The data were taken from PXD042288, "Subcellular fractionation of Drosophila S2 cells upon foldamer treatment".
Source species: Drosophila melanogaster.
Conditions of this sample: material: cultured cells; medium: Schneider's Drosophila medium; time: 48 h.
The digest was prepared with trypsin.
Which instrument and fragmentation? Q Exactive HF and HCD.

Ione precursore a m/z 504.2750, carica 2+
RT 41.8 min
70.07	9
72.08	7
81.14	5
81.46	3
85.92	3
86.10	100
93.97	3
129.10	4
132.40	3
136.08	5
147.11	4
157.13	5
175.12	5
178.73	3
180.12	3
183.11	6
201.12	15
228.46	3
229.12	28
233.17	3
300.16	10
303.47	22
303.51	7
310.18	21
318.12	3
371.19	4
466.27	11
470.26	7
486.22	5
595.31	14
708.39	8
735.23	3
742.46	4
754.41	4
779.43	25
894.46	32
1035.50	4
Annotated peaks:
147.11	y1 +K
310.18	y2 +Y
466.27	y4 +GV
595.31	y5 +E
708.39	y6 +L
779.43	y7 +A
894.46	y8 +D
229.12	b2 +ID
300.16	b3 +A
129.10	y1-H2O
201.12	a2
371.19	int ALEG
72.08	immonium V
86.10	immonium L/I
136.08	immonium Y
Sequences that fit:
  IDALEGVYK (very high)
Chemical formula: C46H74N10O15
Calculated mass: 1006.5335 Da
Error: +1.9 ppm
Matched intensity: 72%
Bond coverage: 7 of 8
Taxon: Drosophila melanogaster